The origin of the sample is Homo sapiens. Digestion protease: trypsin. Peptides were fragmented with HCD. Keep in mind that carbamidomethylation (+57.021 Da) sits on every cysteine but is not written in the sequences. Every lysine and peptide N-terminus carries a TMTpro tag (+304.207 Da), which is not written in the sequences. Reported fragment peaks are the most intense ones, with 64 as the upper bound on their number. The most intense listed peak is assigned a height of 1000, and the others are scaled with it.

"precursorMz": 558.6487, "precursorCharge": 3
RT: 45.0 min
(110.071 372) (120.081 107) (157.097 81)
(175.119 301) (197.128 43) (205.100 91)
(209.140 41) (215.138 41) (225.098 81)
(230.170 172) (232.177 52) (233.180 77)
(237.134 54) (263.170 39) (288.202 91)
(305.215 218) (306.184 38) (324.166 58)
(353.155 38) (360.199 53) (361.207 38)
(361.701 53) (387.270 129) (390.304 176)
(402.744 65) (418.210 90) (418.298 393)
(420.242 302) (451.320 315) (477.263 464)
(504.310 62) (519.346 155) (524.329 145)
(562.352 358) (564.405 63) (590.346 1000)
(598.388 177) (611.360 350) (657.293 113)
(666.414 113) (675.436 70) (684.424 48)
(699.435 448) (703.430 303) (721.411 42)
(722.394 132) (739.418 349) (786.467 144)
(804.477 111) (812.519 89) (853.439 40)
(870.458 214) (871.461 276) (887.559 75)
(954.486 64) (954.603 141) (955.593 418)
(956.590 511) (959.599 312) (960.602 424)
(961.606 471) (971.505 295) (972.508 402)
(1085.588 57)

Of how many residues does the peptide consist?
Peptide length = 12 residues.

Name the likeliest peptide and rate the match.
N[+0.9840]GLITMQSHVIR (prob. 99%)

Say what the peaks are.
110.071 imm(H), 175.119 y1, 197.128 internal-IT-H2O, 209.140 internal-HV-CO, 215.138 internal-IT, 225.098 internal-SH, 237.134 internal-HV, 288.202 y2, 305.215 cleaved tag, 306.184 y5++, 324.166 internal-SHV, 353.155 internal-QSH, 361.207 y6-H2O++, 361.701 y6-NH3++, 387.270 y3, 420.242 b1, 477.263 b2, 524.329 y4, 562.352 a3, 590.346 b3, 611.360 y5, 675.436 a4, 703.430 b4, 721.411 y6-H2O, 722.394 y6-NH3, 739.418 y6, 786.467 b5-H2O, 804.477 b5, 853.439 y7-NH3, 870.458 y7, 954.486 y8-NH3, 971.505 y8

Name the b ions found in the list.
b1, b2, b3, b4 and b5.

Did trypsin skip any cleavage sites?
No, none.

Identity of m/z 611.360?
At m/z 611.360: y5, corresponding to the last 5 residues (SHVIR), charge 1+.